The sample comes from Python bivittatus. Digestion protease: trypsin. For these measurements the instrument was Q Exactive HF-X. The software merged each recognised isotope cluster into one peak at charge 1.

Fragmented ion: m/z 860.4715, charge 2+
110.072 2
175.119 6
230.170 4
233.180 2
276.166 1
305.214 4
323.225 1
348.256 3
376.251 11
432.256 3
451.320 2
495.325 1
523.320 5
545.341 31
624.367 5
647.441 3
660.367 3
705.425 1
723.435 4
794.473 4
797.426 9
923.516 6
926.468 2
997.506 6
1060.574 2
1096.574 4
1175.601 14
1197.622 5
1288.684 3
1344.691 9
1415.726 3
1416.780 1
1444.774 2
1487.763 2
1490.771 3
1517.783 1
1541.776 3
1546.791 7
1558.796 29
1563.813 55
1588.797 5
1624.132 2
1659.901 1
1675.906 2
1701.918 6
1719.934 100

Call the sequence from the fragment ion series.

Precursor neutral mass is 1718.928 Da (m/z 860.4715, charge state 2+).

Here is the y series, read from the C-terminus and starting from water plus a proton (19.018):
y1 175.119: +156.101 = R
y2 276.166: +101.047 = T
y ion 432.256: +156.090 = possibly R, or G + V (order not shown)
y ion 545.341: +113.085 = L/I
y ion 660.367: +115.026 = D
y ion 797.426: +137.059 = H
y ion 926.468: +129.042 = E
y ion 997.506: +71.038 = A
y ion 1096.574: +99.068 = V
y ion 1197.622: +101.048 = T
y ion 1344.691: +147.069 = F
MH+ exceeds the last y ion by 375.24, corresponding to A with the terminal +304.21

The b ions, taken from the N-terminus, build up from a proton (1.007):
b1 376.251: +375.244 = A with the terminal +304.21
b2 523.320: +147.069 = F
b3 624.367: +101.047 = T
b4 723.435: +99.068 = V
b5 794.473: +71.038 = A
b6 923.516: +129.043 = E
b7 1060.574: +137.058 = H
b8 1175.601: +115.027 = D
b9 1288.684: +113.083 = L/I
b ion 1444.774: +156.090 = possibly R, or G + V (order not shown)
Remaining mass between the last b ion and MH+ - H2O: 257.15 = possibly R + T (order not shown)

These steps get as far as (tmtpro)-AFTVAEHDL[156.090]TR, leaving the gaps open. L is written for L/I.

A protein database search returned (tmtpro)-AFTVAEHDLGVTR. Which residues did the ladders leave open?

GV accounts for the 156.090 gap (calc. 156.090).
Peptide mass: 1718.928 Da (calculated).

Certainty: confident
Fragment matches: 110.072 -> H immonium; 175.119 -> y1; 276.166 -> y2; 305.214 -> intact tag; 348.256 -> a1; 376.251 -> b1; 432.256 -> y4; 495.325 -> a2; 523.320 -> b2; 545.341 -> y5; 624.367 -> b3; 660.367 -> y6; 705.425 -> b4-18; 723.435 -> b4; 794.473 -> b5; 797.426 -> y7; 923.516 -> b6; 926.468 -> y8; 997.506 -> y9; 1060.574 -> b7; 1096.574 -> y10; 1175.601 -> b8; 1197.622 -> y11; 1288.684 -> b9; 1344.691 -> y12; 1416.780 -> a11; 1444.774 -> b11; 1719.934 -> parent